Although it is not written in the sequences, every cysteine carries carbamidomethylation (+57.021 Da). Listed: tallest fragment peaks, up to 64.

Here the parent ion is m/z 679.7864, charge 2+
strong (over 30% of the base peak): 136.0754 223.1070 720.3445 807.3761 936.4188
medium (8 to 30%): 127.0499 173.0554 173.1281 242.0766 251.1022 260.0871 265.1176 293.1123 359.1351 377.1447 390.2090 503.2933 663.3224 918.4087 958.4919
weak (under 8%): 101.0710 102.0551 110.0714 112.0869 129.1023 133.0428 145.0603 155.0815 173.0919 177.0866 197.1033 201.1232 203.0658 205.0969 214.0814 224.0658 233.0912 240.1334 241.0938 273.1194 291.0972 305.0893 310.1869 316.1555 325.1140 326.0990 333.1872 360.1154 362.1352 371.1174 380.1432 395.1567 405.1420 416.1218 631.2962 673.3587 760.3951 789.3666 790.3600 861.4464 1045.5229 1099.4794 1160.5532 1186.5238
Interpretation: GDSYESGCLGRTG
Confidence: confident
Next best: none
PTMs: only the fixed ones; Molecular formula: C53H83N17O23S; Intensity explained: 76%; Bond coverage: 10 of 12; Source protein: Transmembrane protein 50B (TMEM50B, P56557); Position in protein: 82-94
Peak labels: 177.0866 = y2 | 333.1872 = y3 | 390.2090 = y4 | 503.2933 = y5 | 663.3224 = y6 | 720.3445 = y7 | 807.3761 = y8 | 936.4188 = y9 | 1099.4794 = y10 | 1186.5238 = y11 | 173.0554 = b2 | 260.0871 = b3 | 789.3666 = y8-H2O | 918.4087 = y9-H2O | 242.0766 = b3-H2O | 405.1420 = b4-H2O | 145.0603 = a2 | 203.0658 = int. DS | 223.1070 = int. SY-CO | 233.0912 = int. SY-H2O | 251.1022 = int. SY | 265.1176 = int. YE-CO | 293.1123 = int. YE | 305.0893 = int. SGC | 362.1352 = int. SYE-H2O | 380.1432 = int. SYE | 102.0551 = Imm-E | 112.0869 = Imm-R-NH3 | 133.0428 = Imm-C(cam) | 136.0754 = Imm-Y

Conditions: organism=Homo sapiens. The fragmentation method was HCD.